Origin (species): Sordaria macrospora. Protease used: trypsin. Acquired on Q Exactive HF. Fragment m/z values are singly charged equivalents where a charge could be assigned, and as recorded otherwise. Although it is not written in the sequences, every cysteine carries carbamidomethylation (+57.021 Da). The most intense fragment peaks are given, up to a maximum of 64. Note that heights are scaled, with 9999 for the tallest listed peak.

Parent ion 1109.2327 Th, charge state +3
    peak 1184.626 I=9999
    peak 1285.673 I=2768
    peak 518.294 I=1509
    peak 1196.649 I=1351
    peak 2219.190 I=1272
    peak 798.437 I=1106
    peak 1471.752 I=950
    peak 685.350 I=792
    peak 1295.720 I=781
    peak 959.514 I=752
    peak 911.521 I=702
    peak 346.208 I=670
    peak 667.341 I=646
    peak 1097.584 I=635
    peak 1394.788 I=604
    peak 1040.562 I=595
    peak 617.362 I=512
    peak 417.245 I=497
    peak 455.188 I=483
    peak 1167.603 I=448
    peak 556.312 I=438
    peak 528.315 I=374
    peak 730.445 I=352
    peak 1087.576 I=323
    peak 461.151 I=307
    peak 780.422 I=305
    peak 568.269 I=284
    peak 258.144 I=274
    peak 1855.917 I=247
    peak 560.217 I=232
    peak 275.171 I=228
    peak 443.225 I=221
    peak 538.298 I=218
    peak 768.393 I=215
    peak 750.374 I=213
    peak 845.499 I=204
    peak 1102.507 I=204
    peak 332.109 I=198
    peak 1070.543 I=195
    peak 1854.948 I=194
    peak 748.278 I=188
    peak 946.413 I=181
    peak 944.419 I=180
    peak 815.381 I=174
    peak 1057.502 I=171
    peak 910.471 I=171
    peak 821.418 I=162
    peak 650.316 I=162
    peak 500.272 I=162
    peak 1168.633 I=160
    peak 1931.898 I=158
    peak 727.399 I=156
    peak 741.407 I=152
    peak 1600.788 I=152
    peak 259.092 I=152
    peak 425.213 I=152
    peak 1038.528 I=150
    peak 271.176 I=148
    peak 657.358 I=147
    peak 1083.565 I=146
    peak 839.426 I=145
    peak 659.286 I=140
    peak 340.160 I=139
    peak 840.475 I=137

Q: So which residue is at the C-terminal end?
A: It is lysine (K).

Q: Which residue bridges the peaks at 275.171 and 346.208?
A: The residue mass of alanine (A) is 71.037, which matches the gap of 71.037.

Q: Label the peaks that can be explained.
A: y2-NH3 258.144 | EE internal 259.092 | y2 275.171 | SDE internal 332.109 | PQN internal 340.160 | y3 346.208 | y4 417.245 | b6-H2O 425.213 | b6 443.225 | PQND internal 455.188 | SDEE internal 461.151 | y5 518.294 | a7 528.315 | b7-H2O 538.298 | b7 556.312 | PQNDL internal 568.269 | y6 617.362 | a8 657.358 | b8-H2O 667.341 | b8 685.350 | y7 730.445 | b9-H2O 780.422 | b9 798.437 | b10 911.521 | y9 959.514 | b11 1040.562 | y10-NH3 1070.543 | y10 1087.576 | b12 1097.584 | y11-NH3 1167.603 | y11 1184.626 | b13 1196.649 | y12 1285.673 | b14 1295.720 | b15 1394.788 | y13 1471.752 | y14 1600.788 | b19 1854.948 | y17 1931.898

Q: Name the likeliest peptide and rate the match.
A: AGGLSGIEIIEGVVVSDEEWTPQNDLVTAAQK (99%)